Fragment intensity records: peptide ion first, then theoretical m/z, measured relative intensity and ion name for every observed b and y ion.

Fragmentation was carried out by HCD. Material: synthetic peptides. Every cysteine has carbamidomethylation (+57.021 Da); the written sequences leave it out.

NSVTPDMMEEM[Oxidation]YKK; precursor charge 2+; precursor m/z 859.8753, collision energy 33
147.113 515 y1
202.082 824 b2
301.151 649 b3
402.198 438 b4
585.307 118 y4
659.280 352 y10²⁺
709.804 166 y11²⁺
714.349 103 y5
843.392 251 y6
974.432 179 y7
1105.473 169 y8
1317.552 999 y10
1418.600 242 y11

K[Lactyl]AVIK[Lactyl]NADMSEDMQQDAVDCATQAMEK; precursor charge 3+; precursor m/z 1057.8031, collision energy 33
147.113 207 y1
272.160 390 b2
276.155 178 y2
371.229 999 b3
407.196 388 y3
435.258 64 b7²⁺
478.233 503 y4
484.313 381 b4
606.292 125 y5
684.429 229 b5
707.339 322 y6
778.376 187 y7
798.472 67 b6
869.509 264 b7
984.536 276 b8
1115.577 158 b9
1446.678 112 b12

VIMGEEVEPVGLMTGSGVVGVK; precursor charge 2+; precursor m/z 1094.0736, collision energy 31
147.113 88 y1
213.160 271 b2
303.203 143 y3
344.200 37 b3
401.222 89 b4
402.271 130 y4
501.340 18 y5
530.264 144 b5
558.361 79 y6
645.393 61 y7
650.868 45 y14²⁺
659.307 313 b6
702.414 147 y8
715.390 11 y15²⁺
758.375 171 b7
764.924 7 y16²⁺
803.462 143 y9
887.418 144 b8
934.503 195 y10
984.471 14 b9
987.997 21 y20²⁺
1047.587 52 y11
1104.608 284 y12
1140.561 56 b11
1203.677 19 y13
1253.645 2 b12
1300.729 999 y14
1384.685 8 b13
1429.772 318 y15
1485.733 4 b14
1528.840 142 y16
1629.786 2 b16
1657.883 47 y17
1686.808 1 b17
1786.926 19 y18
1843.947 19 y19
1884.945 1 b19

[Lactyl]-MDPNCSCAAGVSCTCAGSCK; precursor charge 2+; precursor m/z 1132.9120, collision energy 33
147.113 477 y1
451.197 999 y4

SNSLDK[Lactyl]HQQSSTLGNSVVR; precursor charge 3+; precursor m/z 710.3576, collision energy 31
175.119 408 y1
202.082 640 b2
274.187 50 y2
289.114 238 b3
373.256 53 y3
402.198 23 b4
423.246 21 y8²⁺
427.704 34 b7²⁺
460.288 141 y4
574.331 138 y5
599.278 49 b10²⁺
631.352 999 y6
638.336 72 y12²⁺
693.318 267 b12²⁺
706.866 148 y13²⁺
744.436 322 y7
806.924 106 y14²⁺
835.392 6 b15²⁺
845.484 191 y8
854.400 16 b7
864.437 159 y15²⁺
920.979 100 y16²⁺
932.516 202 y9
964.495 259 y17²⁺
982.459 62 b8
1019.548 327 y10
1110.517 19 b9
1147.607 102 y11
1275.665 103 y12
1284.582 4 b11
1385.629 19 b12
1412.724 18 y13